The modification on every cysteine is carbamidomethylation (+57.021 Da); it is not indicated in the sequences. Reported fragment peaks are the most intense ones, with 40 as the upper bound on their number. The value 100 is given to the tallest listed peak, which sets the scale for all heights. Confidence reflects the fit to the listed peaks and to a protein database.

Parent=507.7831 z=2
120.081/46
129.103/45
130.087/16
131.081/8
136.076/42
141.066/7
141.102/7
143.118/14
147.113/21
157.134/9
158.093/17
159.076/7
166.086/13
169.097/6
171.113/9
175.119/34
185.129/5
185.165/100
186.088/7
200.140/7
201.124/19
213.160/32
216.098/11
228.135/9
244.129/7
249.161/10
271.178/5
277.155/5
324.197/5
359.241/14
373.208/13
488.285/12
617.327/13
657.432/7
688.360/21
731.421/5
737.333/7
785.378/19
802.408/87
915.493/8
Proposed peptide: VINAEEALR - confident
Mods: none
Theoretical neutral mass: 1013.5506 Da
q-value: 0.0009
Neutral mass: 1013.552 Da
Interpreted peaks: 175.119 is y1 | 359.241 is y3 | 488.285 is y4 | 617.327 is y5 | 688.360 is y6 | 802.408 is y7 | 915.493 is y8 | 213.160 is b2 | 158.093 is y1-NH3 | 271.178 is y2-NH3 | 785.378 is y7-NH3 | 185.165 is a2 | 157.134 is int. AL-CO | 185.129 is int. AL | 186.088 is int. NA | 200.140 is int. IN-CO | 228.135 is int. IN

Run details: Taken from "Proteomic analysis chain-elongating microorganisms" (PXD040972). Protease: trypsin. The instrument in this experiment was Q Exactive; ions were fragmented by HCD.